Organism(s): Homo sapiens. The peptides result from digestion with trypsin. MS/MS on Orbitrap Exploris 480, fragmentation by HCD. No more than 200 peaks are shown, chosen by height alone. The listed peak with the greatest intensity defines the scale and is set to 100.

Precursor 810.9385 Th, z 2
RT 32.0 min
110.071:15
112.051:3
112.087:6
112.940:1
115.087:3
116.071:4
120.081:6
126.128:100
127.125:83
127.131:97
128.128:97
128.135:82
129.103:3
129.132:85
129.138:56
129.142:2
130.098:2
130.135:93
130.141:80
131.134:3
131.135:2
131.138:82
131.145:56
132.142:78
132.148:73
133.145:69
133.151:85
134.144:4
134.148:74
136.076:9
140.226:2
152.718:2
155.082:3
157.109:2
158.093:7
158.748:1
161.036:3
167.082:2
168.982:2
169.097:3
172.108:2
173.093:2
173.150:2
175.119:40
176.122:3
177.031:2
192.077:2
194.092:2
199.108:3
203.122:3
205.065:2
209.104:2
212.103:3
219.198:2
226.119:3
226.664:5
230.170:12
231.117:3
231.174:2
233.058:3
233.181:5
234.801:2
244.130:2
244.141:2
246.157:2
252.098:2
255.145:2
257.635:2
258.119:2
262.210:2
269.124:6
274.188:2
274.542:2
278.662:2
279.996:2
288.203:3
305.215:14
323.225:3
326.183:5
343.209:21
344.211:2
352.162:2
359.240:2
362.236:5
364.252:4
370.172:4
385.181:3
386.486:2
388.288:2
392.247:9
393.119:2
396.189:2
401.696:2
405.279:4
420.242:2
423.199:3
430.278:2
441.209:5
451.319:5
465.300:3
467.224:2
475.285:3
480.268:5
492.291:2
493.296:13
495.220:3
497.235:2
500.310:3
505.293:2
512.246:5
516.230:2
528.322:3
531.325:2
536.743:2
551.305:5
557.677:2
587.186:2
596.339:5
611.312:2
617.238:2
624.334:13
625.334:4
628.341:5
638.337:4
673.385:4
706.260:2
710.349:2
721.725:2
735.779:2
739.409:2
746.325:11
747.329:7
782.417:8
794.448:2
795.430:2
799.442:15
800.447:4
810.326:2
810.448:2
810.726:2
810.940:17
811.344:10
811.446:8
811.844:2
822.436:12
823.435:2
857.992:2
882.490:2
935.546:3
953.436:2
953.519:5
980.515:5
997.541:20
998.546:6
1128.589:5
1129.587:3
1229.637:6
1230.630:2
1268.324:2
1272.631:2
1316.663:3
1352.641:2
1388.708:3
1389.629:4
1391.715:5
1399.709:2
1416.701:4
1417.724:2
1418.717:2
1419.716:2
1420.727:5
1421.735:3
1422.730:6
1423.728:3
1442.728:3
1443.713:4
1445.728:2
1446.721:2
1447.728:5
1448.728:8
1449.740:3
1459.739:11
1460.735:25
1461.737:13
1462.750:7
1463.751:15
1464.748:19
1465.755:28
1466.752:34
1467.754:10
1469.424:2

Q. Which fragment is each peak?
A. 175.12 (y1 +R), 288.20 (y2 +L), 359.24 (y3 +A), 430.28 (y4 +A), 531.33 (y5 +T), 799.44 (y8 +PGN), 997.54 (y10 +PT), 1128.59 (y11 +M), 1229.64 (y12 +T), 392.25 (b1 +(tmtpro)-S), 493.30 (b2 +T), 624.33 (b3 +M), 822.44 (b5 +PT), 157.11 (y1-H2O), 158.09 (y1-NH3), 628.34 (y6-NH3), 782.42 (y8-NH3), 980.52 (y10-NH3), 475.29 (b2-H2O), 364.25 (a1), 465.30 (a2), 596.34 (a3), 810.94 (precursor 2+), 226.12 (int. TAA-H2O), 244.13 (int. TAA), 269.12 (int. PGN), 370.17 (int. TPGN), 441.21 (int. PGNTA), 467.22 (int. PTPGN), 512.25 (int. PGNTAA), 112.09 (imm. R-NH3), 305.22 (tag ion), 126.13 (tag reporter), 127.13 (tag reporter), 127.13 (tag reporter), 128.13 (tag reporter), 128.14 (tag reporter), 129.13 (tag reporter), 129.14 (tag reporter), 129.14 (tag reporter), 130.14 (tag reporter), 130.14 (tag reporter), 131.13 (tag reporter), 131.14 (tag reporter), 131.14 (tag reporter), 131.15 (tag reporter), 132.14 (tag reporter), 132.15 (tag reporter), 133.15 (tag reporter), 133.15 (tag reporter), 134.14 (tag reporter), 134.15 (tag reporter), 176.12 (y1 iso1), 625.33 (b3 iso1), 800.45 (y8 iso1), 811.45 (precursor 2+ iso1), 823.44 (b5 iso1), 998.55 (y10 iso1), 1129.59 (y11 iso1), 1230.63 (y12 iso1)

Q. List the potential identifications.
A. (tmtpro)-STMPTPGNTAALR (confident, 99%)

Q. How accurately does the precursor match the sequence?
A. The theoretical m/z is 810.9386, which gives an error of -0.1 ppm.

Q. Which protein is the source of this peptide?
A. Conserved oligomeric Golgi complex subunit 5 (COG5, Q9UP83), residues 315 to 327.

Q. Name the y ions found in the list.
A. y1, y2, y3, y4, y5, y8, y10, y11 and y12.